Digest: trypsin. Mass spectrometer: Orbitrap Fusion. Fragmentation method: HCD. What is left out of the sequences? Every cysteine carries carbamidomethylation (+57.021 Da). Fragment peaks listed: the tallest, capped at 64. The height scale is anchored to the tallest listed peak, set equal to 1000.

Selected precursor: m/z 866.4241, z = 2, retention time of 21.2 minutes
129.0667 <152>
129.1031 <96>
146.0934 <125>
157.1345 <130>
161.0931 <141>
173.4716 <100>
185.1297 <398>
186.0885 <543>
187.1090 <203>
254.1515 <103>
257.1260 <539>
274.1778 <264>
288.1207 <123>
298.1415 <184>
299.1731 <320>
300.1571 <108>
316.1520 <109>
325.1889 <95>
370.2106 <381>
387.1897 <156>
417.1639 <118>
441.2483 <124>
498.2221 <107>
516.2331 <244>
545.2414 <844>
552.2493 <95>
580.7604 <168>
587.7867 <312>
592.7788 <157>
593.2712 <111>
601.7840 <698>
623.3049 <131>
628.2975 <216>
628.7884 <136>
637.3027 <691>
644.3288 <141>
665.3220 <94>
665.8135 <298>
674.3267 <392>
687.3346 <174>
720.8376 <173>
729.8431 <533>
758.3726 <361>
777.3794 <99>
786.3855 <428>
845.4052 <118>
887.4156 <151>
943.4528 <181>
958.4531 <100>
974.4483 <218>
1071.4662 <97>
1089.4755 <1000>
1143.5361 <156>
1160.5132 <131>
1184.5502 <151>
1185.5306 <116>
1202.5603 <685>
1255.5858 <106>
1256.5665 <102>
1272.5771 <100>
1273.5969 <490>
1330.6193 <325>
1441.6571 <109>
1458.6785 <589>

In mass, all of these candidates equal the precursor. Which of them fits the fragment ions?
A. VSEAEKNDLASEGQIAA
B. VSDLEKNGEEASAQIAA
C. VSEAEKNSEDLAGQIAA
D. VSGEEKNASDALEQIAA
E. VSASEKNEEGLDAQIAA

(C)
b and y ions matched: 15 for A, 8 for B, 21 for C, 8 for D and 11 for E.

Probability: 0.99
Ions assigned: 161.0931 [y2], 274.1778 [y3], 187.1090 [b2], 316.1520 [b3], 387.1897 [b4], 516.2331 [b5], 644.3288 [b6], 758.3726 [b7], 845.4052 [b8], 974.4483 [b9], 1089.4755 [b10], 545.2414 [b10²⁺], 1202.5603 [b11], 601.7840 [b11²⁺], 1273.5969 [b12], 637.3027 [b12²⁺], 1330.6193 [b13], 665.8135 [b13²⁺], 1458.6785 [b14], 729.8431 [b14²⁺], 786.3855 [b15²⁺], 298.1415 [b3-H2O], 498.2221 [b5-H2O], 1071.4662 [b10-H2O], 1184.5502 [b11-H2O], 1185.5306 [b11-NH3], 592.7788 [b11-H2O²⁺], 593.2712 [b11-NH3²⁺], 1255.5858 [b12-H2O], 1256.5665 [b12-NH3], 628.2975 [b12-H2O²⁺], 628.7884 [b12-NH3²⁺], 1441.6571 [b14-NH3], 720.8376 [b14-H2O²⁺], 777.3794 [b15-H2O²⁺], 129.0667 [int. AG], 157.1345 [int. LA-CO], 185.1297 [int. LA], 186.0885 [int. GQ], 257.1260 [int. AGQ], 288.1207 [int. SEA], 299.1731 [int. GQI], 300.1571 [int. DLA], 370.2106 [int. LAGQ], 417.1639 [int. SEAE]